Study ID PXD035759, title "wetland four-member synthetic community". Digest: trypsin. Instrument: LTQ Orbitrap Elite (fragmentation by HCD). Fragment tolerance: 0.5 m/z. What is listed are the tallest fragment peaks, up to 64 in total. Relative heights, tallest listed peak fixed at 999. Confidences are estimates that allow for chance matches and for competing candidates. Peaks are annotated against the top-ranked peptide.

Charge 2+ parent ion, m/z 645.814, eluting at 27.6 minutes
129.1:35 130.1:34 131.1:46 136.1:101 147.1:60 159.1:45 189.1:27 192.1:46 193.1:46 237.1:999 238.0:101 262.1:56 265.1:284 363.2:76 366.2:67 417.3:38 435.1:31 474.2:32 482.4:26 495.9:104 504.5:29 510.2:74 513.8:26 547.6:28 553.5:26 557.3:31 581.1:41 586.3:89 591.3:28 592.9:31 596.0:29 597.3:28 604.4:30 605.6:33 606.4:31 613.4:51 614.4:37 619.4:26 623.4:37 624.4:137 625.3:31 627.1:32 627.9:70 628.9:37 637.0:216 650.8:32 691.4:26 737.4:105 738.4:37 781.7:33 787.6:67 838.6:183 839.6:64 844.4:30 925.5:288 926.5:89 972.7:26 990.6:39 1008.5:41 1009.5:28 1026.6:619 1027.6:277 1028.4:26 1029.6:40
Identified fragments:
129.1: y1-H2O+
136.1: imm. Y
147.1: y1+
237.1: a2+
262.1: y2+
265.1: b2+
363.2: y3+
366.2: b3+
435.1: b4-H2O+
510.2: y4+
513.8: y9++
586.3: y10-H2O++
624.4: y5+
625.3: y5+ M+1
637.0: prec-H2O++
737.4: y6+
738.4: y6+ M+1
838.6: y7+
839.6: y7+ M+1
925.5: y8+
926.5: y8+ M+1
1008.5: y9-H2O+
1026.6: y9+
1027.6: y9+ M+1
1029.6: b9+
Sequence: TYTSTLNFTDK (prob. 0.99)
Theoretical neutral mass: 1289.6139 Da
Cleavages seen: 9 of 10
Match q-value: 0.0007
Protein match: SLH domain-containing protein (Ccel_3398, B8I1Q1)
Protein positions: 636-646
Organism: Ruminiclostridium cellulolyticum
Neutral mass: 1289.613 Da
Peptide ends: one end was not made by the enzyme
Stretches of unproven order: T1-Y2